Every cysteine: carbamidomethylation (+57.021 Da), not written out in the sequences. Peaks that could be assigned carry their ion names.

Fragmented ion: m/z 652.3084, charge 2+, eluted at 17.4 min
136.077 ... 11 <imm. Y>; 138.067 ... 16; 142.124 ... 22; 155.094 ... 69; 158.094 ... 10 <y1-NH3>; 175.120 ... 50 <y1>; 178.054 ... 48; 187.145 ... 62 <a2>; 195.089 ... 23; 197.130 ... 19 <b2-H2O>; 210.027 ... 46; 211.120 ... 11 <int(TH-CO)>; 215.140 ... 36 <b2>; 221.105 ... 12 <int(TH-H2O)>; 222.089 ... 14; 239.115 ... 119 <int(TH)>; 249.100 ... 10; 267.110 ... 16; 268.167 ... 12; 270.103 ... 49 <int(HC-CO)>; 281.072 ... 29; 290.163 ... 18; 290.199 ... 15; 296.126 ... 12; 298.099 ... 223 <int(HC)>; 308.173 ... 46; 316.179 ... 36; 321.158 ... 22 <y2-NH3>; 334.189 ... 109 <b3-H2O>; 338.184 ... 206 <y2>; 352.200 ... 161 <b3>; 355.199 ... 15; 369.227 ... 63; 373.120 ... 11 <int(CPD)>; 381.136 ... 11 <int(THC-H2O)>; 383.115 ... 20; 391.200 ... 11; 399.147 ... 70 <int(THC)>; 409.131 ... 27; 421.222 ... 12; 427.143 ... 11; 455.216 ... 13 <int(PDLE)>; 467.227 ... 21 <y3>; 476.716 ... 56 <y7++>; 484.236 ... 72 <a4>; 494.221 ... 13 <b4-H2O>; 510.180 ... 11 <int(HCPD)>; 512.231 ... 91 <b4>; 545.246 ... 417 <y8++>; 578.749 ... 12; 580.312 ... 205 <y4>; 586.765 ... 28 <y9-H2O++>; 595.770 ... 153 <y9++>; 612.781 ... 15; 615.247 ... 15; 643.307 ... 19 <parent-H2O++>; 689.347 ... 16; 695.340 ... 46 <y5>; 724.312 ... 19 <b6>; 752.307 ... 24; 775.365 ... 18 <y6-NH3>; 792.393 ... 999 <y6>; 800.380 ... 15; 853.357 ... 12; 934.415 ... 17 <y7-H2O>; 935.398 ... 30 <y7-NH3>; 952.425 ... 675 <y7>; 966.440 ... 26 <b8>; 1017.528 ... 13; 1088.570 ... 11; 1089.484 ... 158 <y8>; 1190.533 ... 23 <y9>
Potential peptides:
#1 ITHCPDLEYR (99%)
Theoretical neutral mass: 1302.6027 Da; Share of listed intensity explained: 86%; Bond coverage: 9 of 9; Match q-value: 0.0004; Source protein: Glutamate synthase (NADPH) large chain (KsCSTR_24380, Q1Q3W5); Precursor neutral mass: 1302.602 Da

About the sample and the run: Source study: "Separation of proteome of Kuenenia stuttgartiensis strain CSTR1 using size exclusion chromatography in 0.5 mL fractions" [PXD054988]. The biological material was derived from Candidatus Kuenenia stuttgartensis. Conditions of this sample: run type: fraction series; strain: CSTR1; material: cell extract; extract: size exclusion fraction F4 (0.5 mL); fraction: F4. The protease here was trypsin. Acquired on Orbitrap Fusion with HCD.